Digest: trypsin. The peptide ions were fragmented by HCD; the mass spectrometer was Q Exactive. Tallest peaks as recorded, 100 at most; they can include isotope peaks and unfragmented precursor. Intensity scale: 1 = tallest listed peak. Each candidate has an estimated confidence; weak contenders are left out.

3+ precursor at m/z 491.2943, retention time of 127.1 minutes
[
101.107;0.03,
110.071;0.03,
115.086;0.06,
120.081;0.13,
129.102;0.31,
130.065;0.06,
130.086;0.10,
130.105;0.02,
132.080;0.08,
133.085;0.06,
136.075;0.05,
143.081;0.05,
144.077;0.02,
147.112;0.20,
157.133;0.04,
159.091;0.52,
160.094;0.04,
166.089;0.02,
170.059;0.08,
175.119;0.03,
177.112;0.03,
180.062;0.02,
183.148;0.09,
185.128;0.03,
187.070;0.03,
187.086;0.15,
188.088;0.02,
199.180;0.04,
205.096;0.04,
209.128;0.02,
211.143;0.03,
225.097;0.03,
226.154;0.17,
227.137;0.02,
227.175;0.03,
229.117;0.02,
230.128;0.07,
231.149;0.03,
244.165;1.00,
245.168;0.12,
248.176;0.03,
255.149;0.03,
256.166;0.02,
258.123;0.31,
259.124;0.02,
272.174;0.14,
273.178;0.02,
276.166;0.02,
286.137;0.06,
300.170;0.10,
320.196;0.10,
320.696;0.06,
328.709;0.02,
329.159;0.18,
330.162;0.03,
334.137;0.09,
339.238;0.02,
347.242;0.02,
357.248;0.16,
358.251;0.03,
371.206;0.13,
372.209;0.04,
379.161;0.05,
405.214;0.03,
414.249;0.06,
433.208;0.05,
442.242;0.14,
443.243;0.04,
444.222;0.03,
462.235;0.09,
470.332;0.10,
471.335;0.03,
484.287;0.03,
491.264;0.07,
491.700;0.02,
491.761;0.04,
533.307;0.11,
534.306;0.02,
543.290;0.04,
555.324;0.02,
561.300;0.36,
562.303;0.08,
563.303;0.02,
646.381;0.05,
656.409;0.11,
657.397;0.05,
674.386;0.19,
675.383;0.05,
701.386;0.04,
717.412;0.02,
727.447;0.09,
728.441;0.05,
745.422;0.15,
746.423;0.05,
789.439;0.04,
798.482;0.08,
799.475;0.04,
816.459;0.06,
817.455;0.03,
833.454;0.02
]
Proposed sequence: KFGEVLAAWIIPK, probability 0.99
Modifications: none | Formula: C73H114N16O16 | Mass error: +0.8 ppm | Matched intensity: 83% | Precursor neutral mass: 1470.861 Da
Ion assignments:
- y_2, 244.165
- immonium W, 159.091
- b_5, 561.300
- y_1-H2O, 129.102
- AW internal, 258.123
- y_1, 147.112
- b_6, 674.386
- AAW internal, 329.159
- y_2-H2O, 226.154
- y_3, 357.248
- b_7, 745.422
- LAAW internal, 442.242
- WI-CO internal, 272.174
- immonium F, 120.081
- AWI internal, 371.206
- y_2 isotope, 245.168
- y_5, 656.409
- a_5, 533.307
- y_5-NH3^2, 320.196
- y_4, 470.332
- WI internal, 300.170
- y_1-NH3, 130.086
- y_6, 727.447
- FGE internal, 334.137
- b_4, 462.235
- IP-CO internal, 183.148
- b_5 isotope, 562.303
- y_7, 798.482
- AW-CO internal, 230.128
- b_8, 816.459
- y_5-NH3^2 isotope, 320.696
- AA-CO internal, 115.086
- GEV internal, 286.137
- FGEV internal, 433.208
- b_7 isotope, 746.423
- b_6 isotope, 675.383
- AA internal, 143.081
- immonium W isotope, 160.094
- b_5-H2O, 543.290
- LA-CO internal, 157.133
- AWI internal isotope, 372.209
- II-CO internal, 199.180
- LAAW internal isotope, 443.243
- FG internal, 205.096
- IP internal, 211.143
- y_3 isotope, 358.251
- b_4-H2O, 444.222
- GE internal, 187.070
- a_2, 248.176
- AAW internal isotope, 330.162
- AWII internal, 484.287
- LA internal, 185.128
- II internal, 227.175
- a_1, 101.107
- y_4 isotope, 471.335
- a_5 isotope, 534.306
- y_3-H2O, 339.238
- y_1-H2O isotope, 130.105
- y_5^2, 328.709
- WI-CO internal isotope, 273.178
- AW internal isotope, 259.124
- b_5 2nd isotope, 563.303
- b_2, 276.166
- y_2-NH3, 227.137
- EV internal, 229.117
- LAA internal, 256.166